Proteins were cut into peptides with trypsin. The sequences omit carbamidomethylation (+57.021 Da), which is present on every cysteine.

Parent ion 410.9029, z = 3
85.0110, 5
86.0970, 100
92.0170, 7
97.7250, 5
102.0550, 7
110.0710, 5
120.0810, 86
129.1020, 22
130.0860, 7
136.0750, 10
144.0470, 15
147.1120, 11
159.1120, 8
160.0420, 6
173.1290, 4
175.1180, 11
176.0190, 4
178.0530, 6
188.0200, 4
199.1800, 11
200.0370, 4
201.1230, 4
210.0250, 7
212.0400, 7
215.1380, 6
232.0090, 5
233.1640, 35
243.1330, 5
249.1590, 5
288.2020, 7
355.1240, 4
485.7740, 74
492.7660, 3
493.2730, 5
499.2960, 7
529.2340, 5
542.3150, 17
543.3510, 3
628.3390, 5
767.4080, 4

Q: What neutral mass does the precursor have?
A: It comes to 1229.687 Da, via (m/z − 1.00728) × 3.

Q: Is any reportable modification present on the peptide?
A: Modifications to report: none.

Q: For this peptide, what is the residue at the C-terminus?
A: R, arginine.

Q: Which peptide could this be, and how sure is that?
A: FISVREPNIR
Confidence: firm, 99%

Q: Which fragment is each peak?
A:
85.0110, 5 [unassigned]
86.0970, 100 [imm. L/I]
92.0170, 7 [unassigned]
97.7250, 5 [unassigned]
102.0550, 7 [imm. E]
110.0710, 5 [unassigned]
120.0810, 86 [imm. F]
129.1020, 22 [unassigned]
130.0860, 7 [unassigned]
136.0750, 10 [unassigned]
144.0470, 15 [unassigned]
147.1120, 11 [unassigned]
159.1120, 8 [unassigned]
160.0420, 6 [unassigned]
173.1290, 4 [internal-IS-CO]
175.1180, 11 [y1+]
176.0190, 4 [unassigned]
178.0530, 6 [unassigned]
188.0200, 4 [unassigned]
199.1800, 11 [unassigned]
200.0370, 4 [unassigned]
201.1230, 4 [internal-IS]
210.0250, 7 [unassigned]
212.0400, 7 [unassigned]
215.1380, 6 [unassigned]
232.0090, 5 [unassigned]
233.1640, 35 [a2+]
243.1330, 5 [unassigned]
249.1590, 5 [unassigned]
288.2020, 7 [y2+]
355.1240, 4 [unassigned]
485.7740, 74 [y8++]
492.7660, 3 [unassigned]
493.2730, 5 [unassigned]
499.2960, 7 [y4+]
529.2340, 5 [unassigned]
542.3150, 17 [y9++]
543.3510, 3 [unassigned]
628.3390, 5 [y5+]
767.4080, 4 [y6-NH3+]

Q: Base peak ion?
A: The peak at m/z 86.0970 is imm. L/I: the immonium ion of leucine or isoleucine.

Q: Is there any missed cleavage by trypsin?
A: Uncut after R5; total 1.

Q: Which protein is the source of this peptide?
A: AP-2 complex subunit alpha-1 (ALPHA-ADR, Q8LPL6), residues 327 to 336 (shared; other genes: 8).